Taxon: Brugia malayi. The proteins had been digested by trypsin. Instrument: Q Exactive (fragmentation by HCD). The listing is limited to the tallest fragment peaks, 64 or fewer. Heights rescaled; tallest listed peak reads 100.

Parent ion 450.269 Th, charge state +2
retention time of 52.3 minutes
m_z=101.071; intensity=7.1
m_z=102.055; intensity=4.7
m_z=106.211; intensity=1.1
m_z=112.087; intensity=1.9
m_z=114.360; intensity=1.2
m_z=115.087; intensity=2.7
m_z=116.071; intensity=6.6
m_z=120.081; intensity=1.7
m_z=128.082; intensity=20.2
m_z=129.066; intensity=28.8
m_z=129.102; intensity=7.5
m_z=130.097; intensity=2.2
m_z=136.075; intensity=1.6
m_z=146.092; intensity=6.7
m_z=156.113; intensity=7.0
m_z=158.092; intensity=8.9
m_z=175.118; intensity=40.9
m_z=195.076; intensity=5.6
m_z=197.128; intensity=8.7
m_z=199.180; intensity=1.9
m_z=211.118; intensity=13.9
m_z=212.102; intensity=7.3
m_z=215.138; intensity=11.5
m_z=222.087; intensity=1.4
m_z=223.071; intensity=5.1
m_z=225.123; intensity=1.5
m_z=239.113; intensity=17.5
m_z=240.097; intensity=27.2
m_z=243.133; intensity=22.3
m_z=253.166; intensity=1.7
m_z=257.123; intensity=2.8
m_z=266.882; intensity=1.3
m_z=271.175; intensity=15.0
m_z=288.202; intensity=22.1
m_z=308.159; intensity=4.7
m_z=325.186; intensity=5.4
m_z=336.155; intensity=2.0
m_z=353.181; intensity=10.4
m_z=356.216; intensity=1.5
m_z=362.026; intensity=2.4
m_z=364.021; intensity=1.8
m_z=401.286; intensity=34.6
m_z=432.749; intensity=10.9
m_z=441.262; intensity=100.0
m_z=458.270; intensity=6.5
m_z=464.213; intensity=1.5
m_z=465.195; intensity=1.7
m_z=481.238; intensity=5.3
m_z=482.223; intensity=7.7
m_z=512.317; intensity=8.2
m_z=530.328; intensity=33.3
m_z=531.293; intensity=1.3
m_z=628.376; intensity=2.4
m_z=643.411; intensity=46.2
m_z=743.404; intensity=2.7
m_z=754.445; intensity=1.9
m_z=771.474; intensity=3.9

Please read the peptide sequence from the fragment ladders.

The precursor sits at m/z 450.269 with charge 2+, so the neutral mass is 898.523 Da.

y series from the C-terminal end, starting value H2O + H+ (19.018):
y1 175.118: +156.100 = R
y2 288.202: +113.084 = L/I
y3 401.286: +113.084 = L/I
y4 530.328: +129.042 = E
y5 643.411: +113.083 = L/I
y6 771.474: +128.063 = Q
From the last y ion up to MH+: 128.06 = Q

QQLEILR is the matched peptide, and its calculated mass is 898.524 Da. Caveat: nothing in these steps tells L from I.

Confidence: firm, 99%
Fragment matches:
mz,ion
175.118,y1
288.202,y2
401.286,y3
530.328,y4
643.411,y5
771.474,y6
257.123,b2
158.092,y1-NH3
271.175,y2-NH3
512.317,y4-H2O
754.445,y6-NH3
239.113,b2-H2O
240.097,b2-NH3
353.181,b3-NH3
481.238,b4-H2O
482.223,b4-NH3
101.071,a1
441.262,p-H2O^2
215.138,int. LE-CO
225.123,int. LE-H2O
243.133,int. LE
356.216,int. LEI
102.055,immonium E
112.087,immonium R-NH3